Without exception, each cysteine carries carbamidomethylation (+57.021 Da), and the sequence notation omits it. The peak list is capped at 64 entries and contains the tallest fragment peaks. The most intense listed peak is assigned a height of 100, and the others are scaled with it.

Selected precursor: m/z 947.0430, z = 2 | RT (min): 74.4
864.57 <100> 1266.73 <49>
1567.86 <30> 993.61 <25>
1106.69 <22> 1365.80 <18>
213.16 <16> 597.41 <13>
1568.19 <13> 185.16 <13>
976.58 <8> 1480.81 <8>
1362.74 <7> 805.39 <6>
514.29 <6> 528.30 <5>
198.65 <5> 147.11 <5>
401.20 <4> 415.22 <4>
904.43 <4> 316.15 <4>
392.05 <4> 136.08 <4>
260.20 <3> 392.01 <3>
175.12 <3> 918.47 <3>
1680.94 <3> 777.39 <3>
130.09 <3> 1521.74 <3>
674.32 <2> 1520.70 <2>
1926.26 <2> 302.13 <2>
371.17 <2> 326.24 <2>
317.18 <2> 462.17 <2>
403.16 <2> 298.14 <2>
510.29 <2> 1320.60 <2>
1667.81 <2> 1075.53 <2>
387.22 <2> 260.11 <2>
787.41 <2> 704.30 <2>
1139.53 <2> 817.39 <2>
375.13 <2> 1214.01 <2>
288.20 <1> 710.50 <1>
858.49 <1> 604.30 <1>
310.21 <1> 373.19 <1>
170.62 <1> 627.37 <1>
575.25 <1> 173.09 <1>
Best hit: VIISDVCLEPGLPIVLR
P(correct): 90%
Modified residues: only the fixed ones
Mass error: -4.8 ppm
Explained intensity: 77%
Bond coverage: 12 of 16
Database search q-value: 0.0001
Precursor neutral mass: 1892.071 Da
Peak annotations:
y1+	175.12
y2+	288.20
y5+	597.41
y6+	710.50
y8+	864.57
y9+	993.61
y10+	1106.69
y11+	1266.73
y12+	1365.80
y13+	1480.81
y14+	1567.86
y15+	1680.94
b2+	213.16
b3+	326.24
b5+	528.30
b6+	627.37
b7+	787.41
y9-NH3+	976.58
b5-H2O+	510.29
a2+	185.16
int. VC	260.11
int. ISD-H2O	298.14
int. SDV	302.13
int. PIV	310.21
int. ISD	316.15
int. VCL	373.19
int. DVC	375.13
int. CLE	403.16
int. ISDV	415.22
int. SDVC	462.17

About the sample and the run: The sample is from Schistosoma mansoni. The proteins were cleaved with trypsin.